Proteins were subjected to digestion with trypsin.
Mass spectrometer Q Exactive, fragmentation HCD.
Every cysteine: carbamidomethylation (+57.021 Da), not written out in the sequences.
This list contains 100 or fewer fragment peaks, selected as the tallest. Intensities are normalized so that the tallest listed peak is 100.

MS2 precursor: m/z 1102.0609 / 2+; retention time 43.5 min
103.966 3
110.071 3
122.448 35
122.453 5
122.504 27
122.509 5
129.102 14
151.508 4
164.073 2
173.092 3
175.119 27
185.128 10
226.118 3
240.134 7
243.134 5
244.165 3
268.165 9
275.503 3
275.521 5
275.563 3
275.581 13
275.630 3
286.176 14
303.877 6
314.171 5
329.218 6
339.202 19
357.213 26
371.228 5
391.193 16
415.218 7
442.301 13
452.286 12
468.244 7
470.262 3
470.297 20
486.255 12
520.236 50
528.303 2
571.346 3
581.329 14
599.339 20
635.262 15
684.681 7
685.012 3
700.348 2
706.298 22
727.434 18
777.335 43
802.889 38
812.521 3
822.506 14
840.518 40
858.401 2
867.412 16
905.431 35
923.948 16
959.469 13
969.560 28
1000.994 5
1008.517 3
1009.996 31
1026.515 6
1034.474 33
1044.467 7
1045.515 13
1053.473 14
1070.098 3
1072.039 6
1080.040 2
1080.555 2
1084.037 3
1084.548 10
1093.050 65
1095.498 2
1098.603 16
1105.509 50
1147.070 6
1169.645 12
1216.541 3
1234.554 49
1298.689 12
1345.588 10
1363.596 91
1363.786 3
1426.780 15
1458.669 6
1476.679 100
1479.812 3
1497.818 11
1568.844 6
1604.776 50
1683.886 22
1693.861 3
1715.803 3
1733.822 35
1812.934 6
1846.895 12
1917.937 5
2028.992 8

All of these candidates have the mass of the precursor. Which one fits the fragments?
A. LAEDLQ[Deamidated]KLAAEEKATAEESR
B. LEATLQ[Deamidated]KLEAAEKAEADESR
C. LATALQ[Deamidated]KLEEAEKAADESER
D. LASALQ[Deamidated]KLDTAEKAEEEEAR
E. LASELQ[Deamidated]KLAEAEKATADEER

C (LATALQ[Deamidated]KLEEAEKAADESER).

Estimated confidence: 99%
Peak annotations: 173.092 internal AT, 175.119 y1, 185.128 b2, 243.134 internal LQ[Deamidated], 268.165 b3-H2O, 286.176 b3, 314.171 internal ALQ[Deamidated], 329.218 a4, 339.202 b4-H2O, 357.213 b4, 371.228 internal LQ[Deamidated]K, 391.193 y3, 415.218 internal TALQ[Deamidated], 442.301 a5, 452.286 b5-H2O, 470.297 b5, 520.236 y4, 571.346 a6, 581.329 b6-H2O, 599.339 b6, 635.262 y5, 706.298 y6, 727.434 b7, 777.335 y7, 802.889 y14(2+), 812.521 a8, 822.506 b8-H2O, 840.518 b8, 858.401 y15-H2O(2+), 867.412 y15(2+), 905.431 y8, 923.948 y16(2+), 959.469 y17(2+), 969.560 b9, 1000.994 y18-H2O(2+), 1009.996 y18(2+), 1034.474 y9, 1045.515 y19(2+), 1093.050 precursor-H2O(2+), 1098.603 b10, 1105.509 y10, 1169.645 b11, 1216.541 y11-H2O, 1234.554 y11, 1298.689 b12, 1345.588 y12-H2O, 1363.596 y12, 1426.780 b13, 1458.669 y13-H2O, 1476.679 y13, 1479.812 b14-H2O, 1497.818 b14, 1568.844 b15, 1604.776 y14, 1683.886 b16, 1715.803 y15-H2O, 1733.822 y15, 1812.934 b17, 1846.895 y16, 1917.937 y17, 2028.992 b19